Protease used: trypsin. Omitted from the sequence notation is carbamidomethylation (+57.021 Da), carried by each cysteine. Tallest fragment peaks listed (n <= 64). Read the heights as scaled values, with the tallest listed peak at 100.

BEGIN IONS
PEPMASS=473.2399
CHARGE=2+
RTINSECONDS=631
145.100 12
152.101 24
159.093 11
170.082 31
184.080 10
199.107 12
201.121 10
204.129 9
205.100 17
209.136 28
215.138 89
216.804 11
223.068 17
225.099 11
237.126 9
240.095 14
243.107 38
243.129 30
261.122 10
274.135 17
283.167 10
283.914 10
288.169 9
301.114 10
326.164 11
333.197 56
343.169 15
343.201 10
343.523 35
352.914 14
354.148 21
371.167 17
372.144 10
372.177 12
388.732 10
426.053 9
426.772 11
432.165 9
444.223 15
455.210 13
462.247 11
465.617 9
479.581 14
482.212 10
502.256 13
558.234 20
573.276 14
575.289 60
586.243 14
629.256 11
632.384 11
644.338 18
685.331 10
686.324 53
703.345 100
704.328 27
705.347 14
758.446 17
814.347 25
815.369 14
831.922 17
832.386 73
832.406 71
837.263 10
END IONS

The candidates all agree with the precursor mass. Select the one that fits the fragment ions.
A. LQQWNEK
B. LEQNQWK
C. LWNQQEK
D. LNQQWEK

It's B: LEQNQWK. The number of matched b and y ions is 2 for A, 4 for B, 1 for C and 2 for D.

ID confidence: 99%
Labelled peaks:
m/z 703.345: y5
m/z 215.138: a2
m/z 832.386: y6
m/z 575.289: y4
m/z 686.324: y5-NH3
m/z 243.129: b2
m/z 371.167: int(QNQ)
m/z 444.223: y3-NH3
m/z 815.369: y6-NH3
m/z 159.093: W immonium
m/z 343.201: a3
m/z 372.144: int(EQN)